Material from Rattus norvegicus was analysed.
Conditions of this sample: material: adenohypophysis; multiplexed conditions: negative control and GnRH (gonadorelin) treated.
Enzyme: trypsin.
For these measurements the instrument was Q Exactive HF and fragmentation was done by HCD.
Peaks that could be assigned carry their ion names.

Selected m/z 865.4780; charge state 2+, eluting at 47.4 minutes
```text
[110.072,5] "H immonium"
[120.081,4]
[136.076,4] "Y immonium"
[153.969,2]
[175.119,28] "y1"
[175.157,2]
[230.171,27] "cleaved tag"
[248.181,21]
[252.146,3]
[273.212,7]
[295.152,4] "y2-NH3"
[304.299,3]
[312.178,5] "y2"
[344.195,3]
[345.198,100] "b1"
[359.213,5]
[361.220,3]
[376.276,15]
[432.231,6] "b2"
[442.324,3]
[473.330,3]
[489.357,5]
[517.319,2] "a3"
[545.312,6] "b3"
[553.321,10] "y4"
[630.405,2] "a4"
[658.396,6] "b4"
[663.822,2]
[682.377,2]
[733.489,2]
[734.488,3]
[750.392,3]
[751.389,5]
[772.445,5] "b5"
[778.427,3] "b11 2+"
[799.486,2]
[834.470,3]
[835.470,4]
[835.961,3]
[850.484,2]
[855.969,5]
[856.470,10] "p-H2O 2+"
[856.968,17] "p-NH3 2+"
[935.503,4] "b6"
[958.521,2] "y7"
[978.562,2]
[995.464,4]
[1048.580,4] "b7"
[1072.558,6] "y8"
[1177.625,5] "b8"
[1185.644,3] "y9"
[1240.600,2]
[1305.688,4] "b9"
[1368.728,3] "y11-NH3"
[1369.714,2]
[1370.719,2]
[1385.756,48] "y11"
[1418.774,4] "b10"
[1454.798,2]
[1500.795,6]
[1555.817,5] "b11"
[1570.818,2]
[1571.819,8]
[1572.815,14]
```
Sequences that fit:
#1 [TMT6plex]-N[Deamidated]SLINYLEQIHR [99%]
Molecular formula: C74[13C]4H125N20[15N]O23
Precursor mass error: +3.0 ppm
Intensity explained: 67%
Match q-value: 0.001
Species: Rattus norvegicus
Order not shown by the fragments: none